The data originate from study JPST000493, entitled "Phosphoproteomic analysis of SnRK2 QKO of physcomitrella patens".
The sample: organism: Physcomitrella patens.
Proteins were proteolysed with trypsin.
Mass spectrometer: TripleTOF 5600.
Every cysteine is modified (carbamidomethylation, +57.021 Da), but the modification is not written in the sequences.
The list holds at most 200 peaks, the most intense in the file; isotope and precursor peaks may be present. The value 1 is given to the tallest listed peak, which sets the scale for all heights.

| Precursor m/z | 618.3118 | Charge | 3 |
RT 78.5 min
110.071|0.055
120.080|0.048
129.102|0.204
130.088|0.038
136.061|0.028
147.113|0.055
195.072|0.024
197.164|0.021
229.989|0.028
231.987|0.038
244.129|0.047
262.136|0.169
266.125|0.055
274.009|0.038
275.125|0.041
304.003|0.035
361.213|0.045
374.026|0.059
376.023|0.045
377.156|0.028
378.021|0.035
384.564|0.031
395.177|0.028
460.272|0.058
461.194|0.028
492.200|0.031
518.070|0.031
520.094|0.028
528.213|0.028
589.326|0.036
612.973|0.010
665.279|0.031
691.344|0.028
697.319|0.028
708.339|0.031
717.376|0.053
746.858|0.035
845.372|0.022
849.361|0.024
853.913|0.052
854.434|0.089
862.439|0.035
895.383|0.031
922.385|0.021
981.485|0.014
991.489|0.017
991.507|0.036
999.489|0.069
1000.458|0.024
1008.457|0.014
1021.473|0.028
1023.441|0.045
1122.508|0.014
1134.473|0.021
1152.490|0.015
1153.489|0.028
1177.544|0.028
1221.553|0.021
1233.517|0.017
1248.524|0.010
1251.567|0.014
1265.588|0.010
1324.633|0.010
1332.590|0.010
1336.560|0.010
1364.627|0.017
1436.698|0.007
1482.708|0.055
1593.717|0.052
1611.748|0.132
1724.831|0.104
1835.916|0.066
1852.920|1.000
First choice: KIETGFGEHHQEVVDK - 0.99
Elemental formula: C81H125N23O27; Monoisotopic mass: 1851.9115 Da; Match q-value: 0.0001; Residues whose order the peaks leave open: T4-G5, G7-E8
Identified fragments:
1852.920 precursor
129.102 y1-H2O
262.136 y2
1611.748 y14
1724.831 y15
854.434 y7
999.489 b9
460.272 y4
110.071 immonium H
147.113 y1
1482.708 y13
717.376 y6
853.913 b15++
1593.717 y14-H2O
120.080 immonium F
244.129 y2-H2O
361.213 y3
130.088 y1-NH3
589.326 y5
746.858 b13++
862.439 b8
1177.544 y10
697.319 b12++
991.489 y8
1364.627 y12-NH3
981.485 b9-H2O
1324.633 y11